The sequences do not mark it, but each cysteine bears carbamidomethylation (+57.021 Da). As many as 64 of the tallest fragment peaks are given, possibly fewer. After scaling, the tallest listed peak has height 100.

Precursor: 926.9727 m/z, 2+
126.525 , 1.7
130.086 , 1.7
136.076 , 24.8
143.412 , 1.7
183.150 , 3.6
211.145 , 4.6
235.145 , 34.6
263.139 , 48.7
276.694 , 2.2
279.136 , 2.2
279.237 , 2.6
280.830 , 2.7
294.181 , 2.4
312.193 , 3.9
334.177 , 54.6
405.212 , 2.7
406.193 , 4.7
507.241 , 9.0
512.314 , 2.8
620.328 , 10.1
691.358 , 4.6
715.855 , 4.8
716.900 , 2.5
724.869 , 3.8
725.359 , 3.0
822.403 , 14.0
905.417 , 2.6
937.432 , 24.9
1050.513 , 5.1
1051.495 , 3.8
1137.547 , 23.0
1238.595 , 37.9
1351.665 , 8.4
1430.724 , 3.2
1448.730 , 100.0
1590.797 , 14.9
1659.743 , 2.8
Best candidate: YVAAPLTSIDMALTSGDK
Reliability: almost certain, 99%
Modified residues: none
Explained intensity: 91%
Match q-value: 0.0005
Protein's organism: Trichoplusia ni
Peptide ends: one end was not made by the enzyme
Order taken from the database: Y1-V2, P5-L6, S15-K18
Peak identities: 1448.730 is y14, 334.177 is b3, 263.139 is b2, 1238.595 is y12, 235.145 is a2, 937.432 is y9, 136.076 is immonium Y, 1137.547 is y11, 1590.797 is y16, 822.403 is y8, 620.328 is y6, 507.241 is y5, 1050.513 is y10, 406.193 is y4, 691.358 is y7, 211.145 is int. PL, 312.193 is int. PLT, 724.869 is y14(2+), 183.150 is int. PL-CO, 1430.724 is y14-H2O, 405.212 is b4, 294.181 is int. PLT-H2O, 130.086 is y1-NH3

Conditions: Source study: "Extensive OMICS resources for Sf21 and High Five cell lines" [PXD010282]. Species in the dataset: Spodoptera frugiperda and Trichoplusia ni. Protease for the digest: trypsin. The software merged each recognised isotope cluster into one peak at charge 1.